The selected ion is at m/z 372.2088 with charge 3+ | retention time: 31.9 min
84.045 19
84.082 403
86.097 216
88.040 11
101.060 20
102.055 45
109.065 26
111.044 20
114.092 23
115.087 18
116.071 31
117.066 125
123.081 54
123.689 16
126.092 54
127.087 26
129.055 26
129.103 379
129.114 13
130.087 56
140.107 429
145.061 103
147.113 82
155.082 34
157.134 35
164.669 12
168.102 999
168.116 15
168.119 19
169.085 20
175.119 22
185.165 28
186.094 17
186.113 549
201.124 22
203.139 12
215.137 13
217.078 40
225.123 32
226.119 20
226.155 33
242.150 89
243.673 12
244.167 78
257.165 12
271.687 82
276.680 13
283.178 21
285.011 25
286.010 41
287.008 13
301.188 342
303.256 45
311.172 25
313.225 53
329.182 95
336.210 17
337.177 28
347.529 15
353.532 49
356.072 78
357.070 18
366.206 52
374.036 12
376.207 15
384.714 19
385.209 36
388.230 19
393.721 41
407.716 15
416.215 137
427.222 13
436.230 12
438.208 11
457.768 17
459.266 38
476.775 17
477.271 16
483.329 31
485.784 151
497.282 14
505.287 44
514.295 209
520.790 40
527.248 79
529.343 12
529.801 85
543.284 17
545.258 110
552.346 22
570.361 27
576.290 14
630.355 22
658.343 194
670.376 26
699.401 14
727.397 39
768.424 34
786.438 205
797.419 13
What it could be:
#1 SGK(+56.03)KLEDGPK, 90%
Mods: propionylation on K3
Formula: C48H83N13O17
Calculated monoisotopic mass: 1113.6030 Da
Precursor mass error: +1.4 ppm
Precursor neutral mass: 1113.605 Da
Order not fixed by the main ion series: none
Fragment annotation: imm(E-H2O) at 84.045, imm(K-NH3) at 84.082, imm(L/I) at 86.097, imm(D) at 88.040, imm(E) at 102.055, a2+ at 117.066, y1-H2O+ at 129.103, y1-NH3+ at 130.087, b2+ at 145.061, y1+ at 147.113, y2-H2O+ at 226.155, y2+ at 244.167, b5-H2O++ at 276.680, y3-H2O+ at 283.178, y3+ at 301.188, b3-H2O+ at 311.172, b3+ at 329.182, p-H2O+++ at 366.206, y7-H2O++ at 384.714, y7-NH3++ at 385.209, y7++ at 393.721, b7++ at 407.716, y4+ at 416.215, b8-H2O++ at 427.222, b8++ at 436.230, y8-H2O++ at 476.775, y8-NH3++ at 477.271, int(GK(+56.03)KL) at 483.329, y8++ at 485.784, y9-H2O++ at 505.287, y9++ at 514.295, y5-H2O+ at 527.248, y5+ at 545.258, b5-H2O+ at 552.346, b5+ at 570.361, y6+ at 658.343, b6+ at 699.401, y7-H2O+ at 768.424, y7+ at 786.438

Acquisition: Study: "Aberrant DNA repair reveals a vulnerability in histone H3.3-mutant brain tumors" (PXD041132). Taxon: Homo sapiens. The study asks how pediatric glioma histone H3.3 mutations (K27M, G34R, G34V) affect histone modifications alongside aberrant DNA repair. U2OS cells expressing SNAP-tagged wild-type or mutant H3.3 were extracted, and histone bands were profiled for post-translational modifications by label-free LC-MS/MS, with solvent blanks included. Protein digestion was performed with trypsin. Fragmentation: HCD; instrument: Q Exactive HF.